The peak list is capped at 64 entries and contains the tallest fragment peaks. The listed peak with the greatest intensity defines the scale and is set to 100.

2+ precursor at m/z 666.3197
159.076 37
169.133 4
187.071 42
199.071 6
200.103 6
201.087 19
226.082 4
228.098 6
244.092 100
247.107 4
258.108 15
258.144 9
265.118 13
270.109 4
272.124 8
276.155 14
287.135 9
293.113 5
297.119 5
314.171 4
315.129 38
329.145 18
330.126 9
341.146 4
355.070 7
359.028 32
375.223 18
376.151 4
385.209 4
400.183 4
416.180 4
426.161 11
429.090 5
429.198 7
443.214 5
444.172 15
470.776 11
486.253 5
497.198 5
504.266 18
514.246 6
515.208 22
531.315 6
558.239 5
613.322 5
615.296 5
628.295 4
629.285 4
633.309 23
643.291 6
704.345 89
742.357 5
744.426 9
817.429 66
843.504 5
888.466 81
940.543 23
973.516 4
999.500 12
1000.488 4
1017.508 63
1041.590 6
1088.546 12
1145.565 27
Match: DAGAEAIAEEVEK (firm)
Modifications: none; Elemental formula: C55H90N14O24; Bond coverage: 10 of 12; Taxon: Aquifex aeolicus; Measured neutral mass: 1330.625 Da
Labelled peaks: 159.076 [a2], 187.071 [b2], 200.103 [int(AGA)], 201.087 [int(AE)], 226.082 [b3-H2O], 244.092 [b3], 258.108 [int(GAE)], 258.144 [y2-H2O], 272.124 [int(AEA)], 276.155 [y2], 287.135 [a4], 297.119 [b4-H2O], 314.171 [int(EAI)], 315.129 [b4], 329.145 [int(AGAE)], 330.126 [int(AEE)], 375.223 [y3], 385.209 [int(AEAI)], 416.180 [a5], 426.161 [b5-H2O], 429.198 [int(AEEV)], 443.214 [int(IAEE)], 444.172 [b5], 486.253 [y4-H2O], 497.198 [b6-H2O], 504.266 [y4], 515.208 [b6], 615.296 [y5-H2O], 628.295 [b7], 633.309 [y5], 704.345 [y6], 817.429 [y7], 888.466 [y8], 999.500 [y9-H2O], 1000.488 [y9-NH3], 1017.508 [y9], 1088.546 [y10], 1145.565 [y11]

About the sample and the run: The sample material stems from Aquifex aeolicus. Cleaved with trypsin. Data were collected with HCD fragmentation on Q Exactive.